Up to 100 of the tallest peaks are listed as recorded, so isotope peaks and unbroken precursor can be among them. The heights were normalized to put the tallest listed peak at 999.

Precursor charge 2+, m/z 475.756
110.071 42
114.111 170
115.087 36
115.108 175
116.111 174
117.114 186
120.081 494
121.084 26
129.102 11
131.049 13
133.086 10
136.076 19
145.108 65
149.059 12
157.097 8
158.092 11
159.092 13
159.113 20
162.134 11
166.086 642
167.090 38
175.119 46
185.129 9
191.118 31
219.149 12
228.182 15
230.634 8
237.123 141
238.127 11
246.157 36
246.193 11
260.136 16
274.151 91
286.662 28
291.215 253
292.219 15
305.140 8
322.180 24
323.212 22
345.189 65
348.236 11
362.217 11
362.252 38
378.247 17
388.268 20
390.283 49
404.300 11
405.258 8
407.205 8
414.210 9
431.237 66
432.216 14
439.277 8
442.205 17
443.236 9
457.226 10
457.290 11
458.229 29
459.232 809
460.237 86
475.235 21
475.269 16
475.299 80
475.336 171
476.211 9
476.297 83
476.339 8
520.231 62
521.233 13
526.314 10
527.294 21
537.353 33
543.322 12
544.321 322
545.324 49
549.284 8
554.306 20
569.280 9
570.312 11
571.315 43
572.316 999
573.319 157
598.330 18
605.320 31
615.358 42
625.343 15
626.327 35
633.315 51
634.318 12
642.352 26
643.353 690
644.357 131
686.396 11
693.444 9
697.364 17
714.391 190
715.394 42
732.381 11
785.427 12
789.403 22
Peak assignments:
mz,ion
114.111,tag reporter
115.108,tag reporter
116.111,tag reporter
117.114,tag reporter
120.081,imm. F
121.084,imm. F 13C
145.108,whole tag
166.086,y(1)
167.090,y(1) 13C
185.129,LA internal
237.123,y(2)
238.127,y(2) 13C
246.157,a(1)
274.151,b(1)
345.189,b(2)
431.237,a(3)
442.205,b(3)-NH3
459.232,b(3)
460.237,b(3) 13C
544.321,a(4)
545.324,a(4) 13C
554.306,b(4)-H2O
572.316,b(4)
573.319,b(4) 13C
615.358,a(5)
625.343,b(5)-H2O
626.327,b(5)-NH3
643.353,b(5)
644.357,b(5) 13C
686.396,a(6)
697.364,b(6)-NH3
714.391,b(6)
715.394,b(6) 13C
785.427,b(7)
Sequence: [iTRAQ4plex]-EANLAAAF (99%)
PTMs: an iTRAQ 4-plex tag on the N-terminus; Formula: C40[13C]3H67N10[15N]O13; Cleavages seen: 7 of 7; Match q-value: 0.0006; Protein: Dihydrolipoyl dehydrogenase, mitochondrial (Dld, O08749); Protein's organism: Mus musculus; Specificity: one end was not made by the enzyme; Order not shown by the fragments: none

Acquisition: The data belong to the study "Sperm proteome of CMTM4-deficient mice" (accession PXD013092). The material is from Mus musculus. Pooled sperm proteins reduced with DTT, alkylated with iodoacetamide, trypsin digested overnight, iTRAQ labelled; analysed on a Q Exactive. The sample: material: sperm; itraq mix: Cmtm4 knockout and wild type. Proteins were subjected to digestion with trypsin. Instrument: Q Exactive.